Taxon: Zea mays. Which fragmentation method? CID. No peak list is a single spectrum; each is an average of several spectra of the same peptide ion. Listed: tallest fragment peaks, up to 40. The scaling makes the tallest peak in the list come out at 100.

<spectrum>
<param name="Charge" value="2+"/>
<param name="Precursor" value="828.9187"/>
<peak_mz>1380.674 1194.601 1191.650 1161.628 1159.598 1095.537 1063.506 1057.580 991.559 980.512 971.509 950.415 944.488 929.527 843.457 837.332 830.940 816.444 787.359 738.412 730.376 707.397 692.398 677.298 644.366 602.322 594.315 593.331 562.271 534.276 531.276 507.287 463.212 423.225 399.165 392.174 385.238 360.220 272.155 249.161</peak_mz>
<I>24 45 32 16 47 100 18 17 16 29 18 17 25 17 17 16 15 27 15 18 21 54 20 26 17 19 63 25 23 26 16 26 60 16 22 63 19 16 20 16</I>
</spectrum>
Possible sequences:
#1 LYDAVDC[+57.0215]LLSFVNK - confident, 99%
Modifications: carbamidomethylation on C7
Formula: C75H117N17O23S
Monoisotopic mass: 1655.8229 Da
Share of listed intensity explained: 54%
Backbone bonds with an ion: 10 of 13
Peaks accounted for:
- a2, 249.161
- y3, 360.220
- b3, 392.174
- b4, 463.212
- y4, 507.287
- b5, 562.271
- y5, 594.315
- b6, 677.298
- y6, 707.397
- b7, 837.332
- b8, 950.415
- y8, 980.512
- b9, 1063.506
- y9, 1095.537
- y10, 1194.601
- y12, 1380.674